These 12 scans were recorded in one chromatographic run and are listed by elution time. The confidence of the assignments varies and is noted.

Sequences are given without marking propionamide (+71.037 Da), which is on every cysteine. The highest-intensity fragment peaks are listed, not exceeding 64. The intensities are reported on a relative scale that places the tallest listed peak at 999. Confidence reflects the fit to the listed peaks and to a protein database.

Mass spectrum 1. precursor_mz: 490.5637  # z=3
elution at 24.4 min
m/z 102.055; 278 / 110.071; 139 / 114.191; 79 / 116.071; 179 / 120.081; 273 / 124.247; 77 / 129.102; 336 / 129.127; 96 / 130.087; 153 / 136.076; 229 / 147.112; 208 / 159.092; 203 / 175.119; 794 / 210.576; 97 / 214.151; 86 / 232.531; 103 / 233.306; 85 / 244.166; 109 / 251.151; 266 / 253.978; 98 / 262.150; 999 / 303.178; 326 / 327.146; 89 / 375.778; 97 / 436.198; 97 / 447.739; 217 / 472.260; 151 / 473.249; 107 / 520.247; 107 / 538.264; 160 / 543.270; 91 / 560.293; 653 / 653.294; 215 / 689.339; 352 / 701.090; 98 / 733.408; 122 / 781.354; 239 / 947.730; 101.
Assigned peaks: y1 +R at 175.12, y2 +Q at 303.18, y4 +AW at 560.29, y5 +E at 689.34, b2 +LH at 251.15, b5 +GSE[+14.0157] at 538.26, b6 +D at 653.29, b6^2 at 327.15, b7 +Q at 781.35, y4-NH3 at 543.27, b5-H2O at 520.25, Imm-E at 102.06, Imm-H at 110.07, Imm-W at 159.09
Call: LHGSE[+14.0157]DQEAWQR
Est. probability: 85%
Theoretical neutral mass: 1468.6695 Da

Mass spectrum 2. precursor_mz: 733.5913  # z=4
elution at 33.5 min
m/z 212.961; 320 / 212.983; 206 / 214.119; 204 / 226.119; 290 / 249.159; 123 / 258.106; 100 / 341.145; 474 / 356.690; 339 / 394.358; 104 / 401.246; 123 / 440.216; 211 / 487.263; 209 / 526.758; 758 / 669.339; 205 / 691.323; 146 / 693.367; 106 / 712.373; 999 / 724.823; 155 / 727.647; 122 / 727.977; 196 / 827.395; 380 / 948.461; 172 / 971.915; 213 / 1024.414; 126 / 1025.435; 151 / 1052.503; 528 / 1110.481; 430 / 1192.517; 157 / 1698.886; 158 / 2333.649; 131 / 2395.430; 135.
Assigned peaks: y5 at 487.26, y7 +PQ at 712.37, y7^2 at 356.69, y8 +D at 827.40, y10 +PQ at 1052.50, y10^2 at 526.76, b3 +AAA at 214.12, int PQ at 226.12, int PQD at 341.15, int PVQD at 440.22
Call: AAAAAGDASPPQDM[+15.9949]PVQDPAPQDPQGSAPR via the M+2 peak
Est. probability: 55%

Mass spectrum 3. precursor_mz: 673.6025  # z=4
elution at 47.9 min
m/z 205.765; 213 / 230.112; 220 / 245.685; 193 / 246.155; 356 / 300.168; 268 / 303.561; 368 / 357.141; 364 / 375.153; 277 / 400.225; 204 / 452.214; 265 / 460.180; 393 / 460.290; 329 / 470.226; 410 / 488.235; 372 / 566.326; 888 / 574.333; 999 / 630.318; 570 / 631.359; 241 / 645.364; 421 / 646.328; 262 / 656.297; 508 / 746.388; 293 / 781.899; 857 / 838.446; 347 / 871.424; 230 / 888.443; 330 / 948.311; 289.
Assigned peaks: y2 +AR at 246.16, y4 +TL at 460.29, y5 +N at 574.33, y6 +A at 645.36, y8 +EN at 888.44, y17^3 at 646.33, b13^2 at 746.39, b14^2 +A at 781.90, b15^2 +I at 838.45, y8-NH3 at 871.42
Call: AVLKIDN[+0.9840]QCPSHLAIQENANTLAR
Est. probability: 50%
Could also be: AVLKIDNQ[+0.9840]CPSHLAIQENANTLAR (confidence 30%)

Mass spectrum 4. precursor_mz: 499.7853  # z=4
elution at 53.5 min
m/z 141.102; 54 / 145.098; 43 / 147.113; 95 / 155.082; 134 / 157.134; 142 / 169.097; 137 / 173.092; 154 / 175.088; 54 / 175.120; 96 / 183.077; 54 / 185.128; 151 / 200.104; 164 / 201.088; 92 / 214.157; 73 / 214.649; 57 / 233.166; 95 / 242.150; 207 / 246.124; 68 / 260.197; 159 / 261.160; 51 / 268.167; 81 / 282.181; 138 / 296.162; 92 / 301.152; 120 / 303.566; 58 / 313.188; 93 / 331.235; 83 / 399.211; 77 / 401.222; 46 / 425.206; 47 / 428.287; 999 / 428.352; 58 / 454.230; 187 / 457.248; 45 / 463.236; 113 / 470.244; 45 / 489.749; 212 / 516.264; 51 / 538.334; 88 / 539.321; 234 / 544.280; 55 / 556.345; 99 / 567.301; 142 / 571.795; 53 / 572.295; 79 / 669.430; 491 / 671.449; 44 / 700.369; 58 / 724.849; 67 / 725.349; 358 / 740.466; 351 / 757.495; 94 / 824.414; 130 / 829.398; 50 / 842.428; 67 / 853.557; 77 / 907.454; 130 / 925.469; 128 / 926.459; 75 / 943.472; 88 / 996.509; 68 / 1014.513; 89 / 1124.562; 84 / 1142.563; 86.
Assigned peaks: y1 +K at 147.11, y2 +L at 260.20, y3 +A at 331.24, y4 +P at 428.29, y4^2 at 214.65, y5 +Q at 556.35, y6 +L at 669.43, y7 +A at 740.47, y8 +I at 853.56, b2 +EA at 201.09, b8 at 842.43, b9 +T at 943.47, b10 +A at 1014.51, b11 +Q at 1142.56, b11^2 at 571.80, y5-NH3 at 539.32, b2-H2O at 183.08, b3-H2O at 296.16, b4-H2O at 425.21, b7-H2O at 725.35, b8-H2O at 824.41, b9-H2O at 925.47, b9-NH3 at 926.46, b9-H2O^2 at 463.24, b10-H2O at 996.51, b11-H2O at 1124.56, a2 at 173.09, int PA-CO at 141.10, int AL-CO at 157.13, int PA at 169.10, int AL at 185.13, int AQ at 200.10, int QI-CO at 214.16, int QI at 242.15, int PAL at 282.18, int KGD at 301.15, int AQI at 313.19, b11^2 M+1 at 572.30
Call: EALEKGDVTAQIALQPALK via the M+1 peak
Est. probability: 99%
Theoretical neutral mass: 1994.1048 Da

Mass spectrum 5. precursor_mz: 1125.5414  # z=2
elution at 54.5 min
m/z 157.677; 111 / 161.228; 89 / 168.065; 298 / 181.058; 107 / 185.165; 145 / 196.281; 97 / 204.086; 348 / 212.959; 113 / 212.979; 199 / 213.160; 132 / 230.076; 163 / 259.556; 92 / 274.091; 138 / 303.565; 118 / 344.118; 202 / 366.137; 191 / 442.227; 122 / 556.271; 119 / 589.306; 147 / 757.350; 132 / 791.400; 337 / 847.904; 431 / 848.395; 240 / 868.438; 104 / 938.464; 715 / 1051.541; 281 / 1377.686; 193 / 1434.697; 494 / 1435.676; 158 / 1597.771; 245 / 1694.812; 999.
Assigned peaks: y6 at 589.31, y8 +TT at 791.40, y9 +F at 938.46, y10 +I at 1051.54, y14 at 1377.69, y15 +G at 1434.70, y16 +Y at 1597.77, y17 +P at 1694.81, y17^2 at 847.90, b2 +IV at 213.16, b4 +ND at 442.23, b5 +N at 556.27, a2 at 185.17, int ND at 230.08, int NDN at 344.12
Call: IVNDNPYGN[-17.0265]GTAIFTTNGATAR
Est. probability: 35%

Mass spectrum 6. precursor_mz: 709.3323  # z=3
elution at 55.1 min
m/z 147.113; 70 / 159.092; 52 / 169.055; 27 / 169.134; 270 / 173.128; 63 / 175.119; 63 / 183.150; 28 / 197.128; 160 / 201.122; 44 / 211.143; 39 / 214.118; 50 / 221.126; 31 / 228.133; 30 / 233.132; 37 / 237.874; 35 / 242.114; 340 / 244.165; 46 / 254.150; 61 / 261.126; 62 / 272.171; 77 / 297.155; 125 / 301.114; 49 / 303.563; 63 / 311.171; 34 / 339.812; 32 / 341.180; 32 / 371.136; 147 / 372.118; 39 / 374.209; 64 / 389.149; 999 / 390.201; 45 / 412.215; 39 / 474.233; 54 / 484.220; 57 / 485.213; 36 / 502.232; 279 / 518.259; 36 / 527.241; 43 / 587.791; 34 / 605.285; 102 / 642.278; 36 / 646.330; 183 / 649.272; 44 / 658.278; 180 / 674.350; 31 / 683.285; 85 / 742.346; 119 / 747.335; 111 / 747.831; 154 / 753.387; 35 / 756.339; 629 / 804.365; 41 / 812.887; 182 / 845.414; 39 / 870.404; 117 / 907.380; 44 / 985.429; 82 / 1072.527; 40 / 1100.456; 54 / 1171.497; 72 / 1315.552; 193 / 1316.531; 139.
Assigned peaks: y1 +K at 147.11, y3 +NE at 390.20, y4 +Q at 518.26, y5 +S at 605.29, y6 +H at 742.35, y8 +GA at 870.40, y9 +D at 985.43, y10 +D at 1100.46, y11 +A at 1171.50, y13 +GS at 1315.55, y13^2 at 658.28, y15^2 +PV at 756.34, y16^2 +L at 812.89, b2 +[+27.9949]-NV at 242.11, b3 +M[+15.9949] at 389.15, b4 +L at 502.23, y13-H2O^2 at 649.27, y15-H2O^2 at 747.34, y15-NH3^2 at 747.83, y16-NH3^2 at 804.37, b3-H2O at 371.14, b3-NH3 at 372.12, b4-H2O at 484.22, a2 at 214.12, int PV-CO at 169.13, int LP-CO at 183.15, int PV at 197.13, int LP at 211.14, int M[+15.9949]L-CO at 233.13, int PVG at 254.15, int M[+15.9949]L at 261.13, int PVGS at 341.18, int M[+15.9949]LL at 374.21, int PVGSAD at 527.24
Call: [+27.9949]-NVM[+15.9949]LLPVGSADDGAHSQNEK
Est. probability: 85%
Theoretical neutral mass: 2124.9746 Da

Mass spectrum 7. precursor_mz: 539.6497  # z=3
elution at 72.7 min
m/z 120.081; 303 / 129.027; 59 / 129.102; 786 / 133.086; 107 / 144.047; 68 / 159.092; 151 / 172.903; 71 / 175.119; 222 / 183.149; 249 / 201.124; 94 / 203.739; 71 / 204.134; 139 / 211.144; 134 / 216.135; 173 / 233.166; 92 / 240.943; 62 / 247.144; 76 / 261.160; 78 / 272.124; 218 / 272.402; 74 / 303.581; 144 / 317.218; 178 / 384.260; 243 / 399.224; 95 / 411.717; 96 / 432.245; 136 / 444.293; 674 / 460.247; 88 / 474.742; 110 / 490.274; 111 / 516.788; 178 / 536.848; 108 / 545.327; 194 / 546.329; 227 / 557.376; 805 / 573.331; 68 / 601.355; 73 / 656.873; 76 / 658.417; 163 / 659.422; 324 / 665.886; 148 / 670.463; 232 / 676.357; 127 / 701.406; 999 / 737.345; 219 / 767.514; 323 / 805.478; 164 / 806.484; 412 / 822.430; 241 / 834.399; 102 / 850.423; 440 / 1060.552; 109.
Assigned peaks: y1 +R at 175.12, y4 +GVL at 444.29, y5 +L at 557.38, y6 +I at 670.46, y7 +P at 767.51, y7^2 at 384.26, y12^2 at 665.89, y13^2 +A at 701.41, b2 +SK at 216.14, b7 at 737.35, b8 +L at 850.42, a8 at 822.43, int LP-CO at 183.15, int LP at 211.14
Call: SKAEELGLPILGVLR plus a sodium ion in place of a proton (+21.982 Da), site not determined
Est. probability: 90%

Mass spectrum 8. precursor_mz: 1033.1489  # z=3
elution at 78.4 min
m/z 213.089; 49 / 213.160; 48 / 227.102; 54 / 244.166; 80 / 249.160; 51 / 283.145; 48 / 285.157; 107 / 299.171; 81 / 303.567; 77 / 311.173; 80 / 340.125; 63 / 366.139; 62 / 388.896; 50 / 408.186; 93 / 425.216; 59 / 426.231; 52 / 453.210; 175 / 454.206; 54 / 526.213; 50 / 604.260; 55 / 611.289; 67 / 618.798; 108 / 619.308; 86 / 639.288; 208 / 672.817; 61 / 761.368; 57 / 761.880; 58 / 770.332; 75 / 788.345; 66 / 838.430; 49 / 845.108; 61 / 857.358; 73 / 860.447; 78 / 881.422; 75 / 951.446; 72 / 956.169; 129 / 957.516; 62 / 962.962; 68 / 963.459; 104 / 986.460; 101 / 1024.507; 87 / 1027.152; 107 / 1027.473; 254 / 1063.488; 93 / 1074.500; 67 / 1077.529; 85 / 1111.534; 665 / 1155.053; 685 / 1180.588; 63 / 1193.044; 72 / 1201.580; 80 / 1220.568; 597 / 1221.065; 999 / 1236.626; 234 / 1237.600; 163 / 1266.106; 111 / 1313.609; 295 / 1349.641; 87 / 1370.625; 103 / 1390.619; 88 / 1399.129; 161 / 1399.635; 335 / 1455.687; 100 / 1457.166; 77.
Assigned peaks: y8 at 951.45, y10^2 +ER at 618.80, y13^2 +AVD at 761.37, y16^2 +FQQ at 962.96, y17^2 +E at 1027.47, y19^2 +PA at 1111.53, y20^2 +S at 1155.05, y21^2 +M at 1220.57, y22^2 +W at 1313.61, y23^2 +N at 1370.63, y24^2 +G at 1399.13, y25^2 +L at 1455.69, b3 +GQL at 299.17, y24-NH3^2 at 1390.62, b5-NH3 at 453.21, b6-NH3 at 639.29, b7-NH3 at 770.33, b8-NH3 at 857.36, int LGN at 285.16, y16^2 M+1 at 963.46, y21^2 M+1 at 1221.07, y24^2 M+1 at 1399.64
Call: GQLGNWMSPAEFQQAVDERFPGCMLGR via the M+2 peak
Est. probability: 90%
Theoretical neutral mass: 3094.4212 Da

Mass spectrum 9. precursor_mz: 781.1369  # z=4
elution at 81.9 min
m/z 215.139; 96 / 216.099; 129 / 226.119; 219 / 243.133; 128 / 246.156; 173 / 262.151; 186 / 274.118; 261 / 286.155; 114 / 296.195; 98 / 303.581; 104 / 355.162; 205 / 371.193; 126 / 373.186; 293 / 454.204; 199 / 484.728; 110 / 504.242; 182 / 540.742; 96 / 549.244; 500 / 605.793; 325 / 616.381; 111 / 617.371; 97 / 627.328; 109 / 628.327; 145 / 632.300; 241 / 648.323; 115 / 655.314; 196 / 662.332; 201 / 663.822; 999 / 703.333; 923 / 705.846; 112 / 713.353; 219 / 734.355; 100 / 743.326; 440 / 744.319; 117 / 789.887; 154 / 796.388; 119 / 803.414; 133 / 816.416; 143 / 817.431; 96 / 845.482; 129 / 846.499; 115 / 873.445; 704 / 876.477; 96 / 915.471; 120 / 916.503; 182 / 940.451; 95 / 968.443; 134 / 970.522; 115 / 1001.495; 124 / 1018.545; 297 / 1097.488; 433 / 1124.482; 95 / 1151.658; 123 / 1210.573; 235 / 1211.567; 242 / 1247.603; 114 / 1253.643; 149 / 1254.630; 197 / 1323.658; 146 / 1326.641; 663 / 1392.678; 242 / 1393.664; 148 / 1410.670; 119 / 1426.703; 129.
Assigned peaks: y2 +AR at 246.16, y4 +EE at 504.24, y5 +Q at 632.30, y6 +A at 703.33, y7 +I at 816.42, y8 +G at 873.45, y9 +Q at 1001.50, y12 +PNN at 1326.64, y12^2 at 663.82, y13^2 +V at 713.35, b7 at 743.33, b9 +PQ at 968.44, b9^2 at 484.73, b10 +E at 1097.49, b10^2 at 549.24, b11 +L at 1210.57, b11^2 at 605.79, b12 +L at 1323.66, b12^2 at 662.33, b13 +S at 1410.67, b13^2 at 705.85, y11-H2O at 1211.57, y12-NH3^2 at 655.31, b10-NH3^2 at 540.74, b13-H2O at 1392.68, b13-NH3 at 1393.66, b14-H2O^2 at 789.89, a9 at 940.45, int EL-CO at 215.14, int PQ at 226.12, int EL at 243.13, int SW at 274.12, int WV at 286.16, int VVP at 296.20, int PQE at 355.16, int QEL at 371.19, int SWV at 373.19, int PNNQ at 454.20
Call: DADGRLDPQELLSWVVPNNQGIAQEEAR via the M+1 peak
Est. probability: 99%
Theoretical neutral mass: 3119.5272 Da

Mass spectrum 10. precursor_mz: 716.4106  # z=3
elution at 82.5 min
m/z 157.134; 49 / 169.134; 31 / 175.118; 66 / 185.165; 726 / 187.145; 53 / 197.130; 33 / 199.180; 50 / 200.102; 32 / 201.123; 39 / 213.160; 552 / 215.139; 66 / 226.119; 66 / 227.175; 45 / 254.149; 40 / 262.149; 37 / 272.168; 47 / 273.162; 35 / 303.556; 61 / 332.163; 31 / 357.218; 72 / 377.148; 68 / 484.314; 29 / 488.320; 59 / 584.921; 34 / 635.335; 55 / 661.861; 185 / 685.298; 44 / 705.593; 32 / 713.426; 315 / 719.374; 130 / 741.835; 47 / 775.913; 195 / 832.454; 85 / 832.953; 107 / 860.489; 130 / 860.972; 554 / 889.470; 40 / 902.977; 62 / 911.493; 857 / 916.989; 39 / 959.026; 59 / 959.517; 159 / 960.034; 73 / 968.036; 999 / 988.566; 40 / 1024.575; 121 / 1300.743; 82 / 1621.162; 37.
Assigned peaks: y1 +R at 175.12, y2 +S at 262.15, y4 +LI at 488.32, y6 +PQ at 713.43, y6^2 at 357.22, y7 +F at 860.49, y8 +Q at 988.57, y11 +LQA at 1300.74, y12^2 +D[+21.9819] at 719.37, y13^2 +L at 775.91, y14^2 +L at 832.45, y15^2 +G at 860.97, y16^2 +T at 911.49, y17^2 +L at 968.04, y18^2 +L at 1024.58, b2 +VL at 213.16, b5 +LTG at 484.31, y16-NH3^2 at 902.98, y17-H2O^2 at 959.03, y17-NH3^2 at 959.52, a2 at 185.17, int LT-CO at 187.15, int LT-H2O at 197.13, int LL-CO at 199.18, int QA at 200.10, int IS at 201.12, int LT at 215.14, int PQ at 226.12, int LL at 227.18, y14^2 M+1 at 832.95
Call: VLLTGLLDLQAQFPQLISR and a sodium ion in place of a proton (+21.982 Da), position not fixed by the fragments
Est. probability: 90%

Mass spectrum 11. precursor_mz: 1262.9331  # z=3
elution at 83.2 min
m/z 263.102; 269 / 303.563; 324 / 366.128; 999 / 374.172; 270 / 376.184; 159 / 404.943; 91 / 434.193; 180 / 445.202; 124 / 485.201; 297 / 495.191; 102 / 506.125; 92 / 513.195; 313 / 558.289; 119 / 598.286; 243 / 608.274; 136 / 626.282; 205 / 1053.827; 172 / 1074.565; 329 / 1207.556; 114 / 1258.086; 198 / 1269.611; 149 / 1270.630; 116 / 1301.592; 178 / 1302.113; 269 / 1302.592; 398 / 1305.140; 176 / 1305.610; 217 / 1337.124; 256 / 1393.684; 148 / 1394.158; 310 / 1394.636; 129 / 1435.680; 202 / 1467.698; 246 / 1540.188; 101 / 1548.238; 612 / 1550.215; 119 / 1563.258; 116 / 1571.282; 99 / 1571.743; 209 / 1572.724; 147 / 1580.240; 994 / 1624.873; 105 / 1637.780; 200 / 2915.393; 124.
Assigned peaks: y9 at 1074.57, y21^2 at 1207.56, y22^2 +T at 1258.09, y23^2 +S at 1301.59, y24^2 +A at 1337.12, y28^2 at 1580.24, b3 +SYD at 366.13, b4 +F at 513.20, b5 +L at 626.28, y11-H2O at 1270.63, y23-CH4SO^2 at 1269.61, y26-H2O at 2915.39, y28-CH4SO^2 at 1548.24, y28-NH3^2 at 1571.74, b4-H2O at 495.19, b5-H2O at 608.27, a4 at 485.20, a5 at 598.29, int DF at 263.10, int PEF at 374.17, int DFL at 376.18, int PEFLA at 558.29
Call: SYDFLPEFLASTQEM[+15.9949]YSAELASVDFLRAPEDAR via the M+2 peak
Est. probability: 90%
Theoretical neutral mass: 3783.7614 Da

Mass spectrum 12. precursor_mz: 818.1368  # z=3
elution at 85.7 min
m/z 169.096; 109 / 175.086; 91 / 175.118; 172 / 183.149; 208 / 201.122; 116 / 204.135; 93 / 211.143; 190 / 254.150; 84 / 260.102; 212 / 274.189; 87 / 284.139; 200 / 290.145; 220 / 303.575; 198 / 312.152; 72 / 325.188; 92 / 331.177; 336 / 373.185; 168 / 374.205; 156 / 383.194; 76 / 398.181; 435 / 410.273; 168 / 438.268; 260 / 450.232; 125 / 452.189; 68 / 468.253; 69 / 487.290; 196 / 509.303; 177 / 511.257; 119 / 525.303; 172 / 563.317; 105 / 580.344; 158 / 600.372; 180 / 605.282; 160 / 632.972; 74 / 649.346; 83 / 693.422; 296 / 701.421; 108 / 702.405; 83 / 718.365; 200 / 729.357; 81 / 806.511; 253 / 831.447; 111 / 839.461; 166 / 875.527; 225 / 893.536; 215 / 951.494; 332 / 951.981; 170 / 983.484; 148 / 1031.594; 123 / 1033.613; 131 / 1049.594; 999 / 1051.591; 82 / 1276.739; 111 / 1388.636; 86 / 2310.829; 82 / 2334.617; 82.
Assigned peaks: y3 +TW[+15.9949]K at 450.23, y4 +L at 563.32, y6 +YL at 839.46, y8 +PL at 1049.59, y8^2 at 525.30, y10 +NL at 1276.74, b2 +AP at 169.10, b4 +VG at 325.19, b5 +I at 438.27, b6 +A at 509.30, b7 +A at 580.34, b8 +L at 693.42, b9 +I at 806.51, b10 +S at 893.54, y2-H2O at 331.18, y8-H2O at 1031.59, b10-H2O at 875.53, a5 at 410.27, int PVG at 254.15, int PLY at 374.21, int PWN at 398.18, int LPLY at 487.29, int PLYLL at 600.37, int PLYLLT at 701.42
Call: APVGIAALISPWNLPLYLLTW[+15.9949]K
Est. probability: 75%

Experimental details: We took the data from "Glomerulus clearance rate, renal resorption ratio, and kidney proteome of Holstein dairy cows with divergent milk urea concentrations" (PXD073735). Derived from Bos taurus. Recorded for this sample: strain: German Holstein; material: kidney cortex and medulla; medium: total mixed ration, 15% crude protein. Proteins were subjected to digestion with trypsin. Acquisition instrument: Q Exactive HF.